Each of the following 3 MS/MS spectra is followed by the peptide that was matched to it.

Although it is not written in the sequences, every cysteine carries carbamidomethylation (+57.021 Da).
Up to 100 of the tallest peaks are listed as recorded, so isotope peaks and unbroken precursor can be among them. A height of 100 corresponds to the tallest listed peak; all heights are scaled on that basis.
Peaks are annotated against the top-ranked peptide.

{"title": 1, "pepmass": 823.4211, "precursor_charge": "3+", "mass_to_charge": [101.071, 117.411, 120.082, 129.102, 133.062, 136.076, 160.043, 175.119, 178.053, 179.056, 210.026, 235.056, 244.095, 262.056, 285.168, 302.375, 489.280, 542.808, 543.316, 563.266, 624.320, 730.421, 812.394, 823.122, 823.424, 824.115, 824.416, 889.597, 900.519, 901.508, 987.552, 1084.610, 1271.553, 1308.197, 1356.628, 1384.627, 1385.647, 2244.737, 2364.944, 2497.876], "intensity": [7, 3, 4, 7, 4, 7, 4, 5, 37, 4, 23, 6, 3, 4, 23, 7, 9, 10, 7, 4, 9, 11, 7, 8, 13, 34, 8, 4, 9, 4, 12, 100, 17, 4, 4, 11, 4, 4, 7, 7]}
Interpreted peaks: immonium Q (101.071) | y1+ (175.119) | b2+ (285.168) | y5+ (489.280) | y11++ (542.808) | b6+ (624.320) | y7+ (730.421) | b8+ (812.394) | parent+++ (823.424) | y9+ (900.519) | y10+ (987.552) | y11+ (1084.610) | b12+ (1271.553) | b13+ (1384.627)
Putative peptide: RQPGGQSTQDSELPSGLQLGTGVR (confidence 90%)
Mods: none
Monoisotopic mass: 2467.2415 Da
Order taken from the database: R1-Q2, P3-Q6, S7-T8, Q9-E12, G16-L17, Q18-L19, G20-V23

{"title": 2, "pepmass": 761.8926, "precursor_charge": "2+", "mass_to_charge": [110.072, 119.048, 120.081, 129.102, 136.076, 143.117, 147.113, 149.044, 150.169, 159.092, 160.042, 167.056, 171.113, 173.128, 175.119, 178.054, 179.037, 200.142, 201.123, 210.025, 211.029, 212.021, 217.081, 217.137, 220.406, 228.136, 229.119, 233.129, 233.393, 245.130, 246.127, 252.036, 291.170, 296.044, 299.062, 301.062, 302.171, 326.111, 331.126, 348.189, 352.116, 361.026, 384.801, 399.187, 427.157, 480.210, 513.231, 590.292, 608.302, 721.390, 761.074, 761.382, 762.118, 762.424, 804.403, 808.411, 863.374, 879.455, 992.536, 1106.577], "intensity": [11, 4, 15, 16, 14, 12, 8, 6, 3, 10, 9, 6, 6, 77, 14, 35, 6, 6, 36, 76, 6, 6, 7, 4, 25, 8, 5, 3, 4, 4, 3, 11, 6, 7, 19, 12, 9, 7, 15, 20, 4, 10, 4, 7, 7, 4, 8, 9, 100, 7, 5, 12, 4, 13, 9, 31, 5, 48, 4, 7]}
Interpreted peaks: y1-H2O+ (129.102) | immonium Y (136.076) | y1+ (147.113) | a2+ (173.128) | b2+ (201.123) | internal TD (217.081) | internal NL (228.136) | y3+ (291.170) | b3+ (302.171) | internal TDN (331.126) | y4+ (348.189) | b4-H2O+ (399.187) | b5-H2O+ (513.231) | y6-H2O+ (590.292) | y6+ (608.302) | y7+ (721.390) | y8+ (808.411) | y9+ (879.455) | y10+ (992.536) | y11+ (1106.577)
Putative peptide: SITDNLASLPYGSGK (confidence 99%)
Mods: none
Monoisotopic mass: 1521.7675 Da
Order taken from the database: S1-I2, P10-Y11, S13-G14

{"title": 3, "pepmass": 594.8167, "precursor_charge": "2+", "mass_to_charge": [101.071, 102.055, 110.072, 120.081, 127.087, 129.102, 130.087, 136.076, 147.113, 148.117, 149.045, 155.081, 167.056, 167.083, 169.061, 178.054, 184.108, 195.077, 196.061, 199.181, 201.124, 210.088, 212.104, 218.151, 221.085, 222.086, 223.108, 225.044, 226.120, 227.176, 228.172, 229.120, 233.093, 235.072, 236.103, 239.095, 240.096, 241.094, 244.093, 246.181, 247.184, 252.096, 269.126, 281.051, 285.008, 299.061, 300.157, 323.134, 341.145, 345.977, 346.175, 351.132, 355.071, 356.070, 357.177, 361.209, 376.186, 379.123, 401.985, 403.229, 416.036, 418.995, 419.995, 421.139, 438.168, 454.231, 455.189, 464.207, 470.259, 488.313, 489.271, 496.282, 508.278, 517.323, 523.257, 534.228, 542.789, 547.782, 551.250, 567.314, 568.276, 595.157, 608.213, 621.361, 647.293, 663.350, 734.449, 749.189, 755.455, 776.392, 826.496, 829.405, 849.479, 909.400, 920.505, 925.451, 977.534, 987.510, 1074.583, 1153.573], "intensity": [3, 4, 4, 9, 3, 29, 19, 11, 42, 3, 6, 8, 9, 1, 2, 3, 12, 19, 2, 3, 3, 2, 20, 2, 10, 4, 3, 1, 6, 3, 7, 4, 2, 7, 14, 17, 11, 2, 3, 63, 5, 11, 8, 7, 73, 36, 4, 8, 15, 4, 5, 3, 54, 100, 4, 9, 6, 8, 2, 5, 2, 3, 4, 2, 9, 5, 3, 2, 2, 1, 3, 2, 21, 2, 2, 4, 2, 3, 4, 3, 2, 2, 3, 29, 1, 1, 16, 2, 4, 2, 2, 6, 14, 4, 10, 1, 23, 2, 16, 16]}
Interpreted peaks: immonium F (120.081) | y1-H2O+ (129.102) | y1-NH3+ (130.087) | y1+ (147.113) | y1+ isotope (148.117) | a2+ (184.108) | b2-NH3+ (195.077) | b2+ (212.104) | internal PGA (226.120) | y2-H2O+ (228.172) | internal GAD (244.093) | y2+ (246.181) | y2+ isotope (247.184) | b3-NH3+ (252.096) | b3+ (269.126) | internal ADI (300.157) | b4-NH3+ (323.134) | internal PGAD (341.145) | internal GADI (357.177) | y3+ (361.209) | internal IFD (376.186) | b5-NH3+ (438.168) | internal PGADI (454.231) | b5+ (455.189) | y9++ (489.271) | y4+ (508.278) | b6-NH3+ (551.250) | internal PGADII (567.314) | b6+ (568.276) | y5+ (621.361) | b7-H2O+ (663.350) | y6+ (734.449) | y7+ (849.479) | y8+ (920.505) | b9-H2O+ (925.451) | y9+ (977.534) | y10+ (1074.583)
Putative peptide: NPGADIIFDVK (confidence 99%)
Mods: none
Monoisotopic mass: 1187.6186 Da
Order taken from the database: none

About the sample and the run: The protease here was trypsin. Run on Orbitrap Fusion. The software merged each recognised isotope cluster into one peak at charge 1.